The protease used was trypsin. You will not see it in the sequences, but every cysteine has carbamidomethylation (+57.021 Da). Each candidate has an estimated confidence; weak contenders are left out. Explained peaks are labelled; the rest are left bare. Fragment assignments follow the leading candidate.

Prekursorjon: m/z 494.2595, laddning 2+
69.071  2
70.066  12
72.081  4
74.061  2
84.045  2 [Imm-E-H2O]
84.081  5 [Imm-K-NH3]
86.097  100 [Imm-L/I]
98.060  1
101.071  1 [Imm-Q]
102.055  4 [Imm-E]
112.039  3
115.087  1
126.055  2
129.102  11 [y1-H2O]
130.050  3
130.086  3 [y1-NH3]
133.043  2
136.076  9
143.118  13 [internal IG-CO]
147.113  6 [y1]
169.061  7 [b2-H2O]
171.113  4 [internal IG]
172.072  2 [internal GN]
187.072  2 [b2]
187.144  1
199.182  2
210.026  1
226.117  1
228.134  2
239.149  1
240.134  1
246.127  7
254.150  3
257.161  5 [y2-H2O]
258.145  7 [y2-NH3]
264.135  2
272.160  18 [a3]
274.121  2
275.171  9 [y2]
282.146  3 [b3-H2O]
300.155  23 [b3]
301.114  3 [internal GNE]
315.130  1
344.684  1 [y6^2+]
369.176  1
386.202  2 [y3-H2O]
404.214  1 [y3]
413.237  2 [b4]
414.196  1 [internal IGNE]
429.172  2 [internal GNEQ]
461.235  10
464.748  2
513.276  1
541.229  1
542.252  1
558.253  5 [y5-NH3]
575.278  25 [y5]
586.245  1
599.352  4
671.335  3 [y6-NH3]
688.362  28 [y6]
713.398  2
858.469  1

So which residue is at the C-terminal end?
Lysine [K].

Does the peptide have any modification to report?
None to report.

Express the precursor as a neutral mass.
Multiplying (m/z − 1.00728) by 2 gives a neutral mass of 986.504 Da.

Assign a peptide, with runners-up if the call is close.
DAIIGNEQK
Chance of being right: 98%
Other contenders: none

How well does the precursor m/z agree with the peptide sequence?
Referenced to the computed m/z of 494.2589, the error is +1.2 ppm.

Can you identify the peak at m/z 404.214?
Identity of m/z 404.214: y3 - the last 3 residues (EQK), charge 1+.

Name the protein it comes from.
Myb-like domain-containing protein (C24_LOCUS14642, A0A5S9XJC8), residues 62 to 70.

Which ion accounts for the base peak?
m/z 86.097 is due to Imm-L/I, that is, the immonium ion of leucine or isoleucine.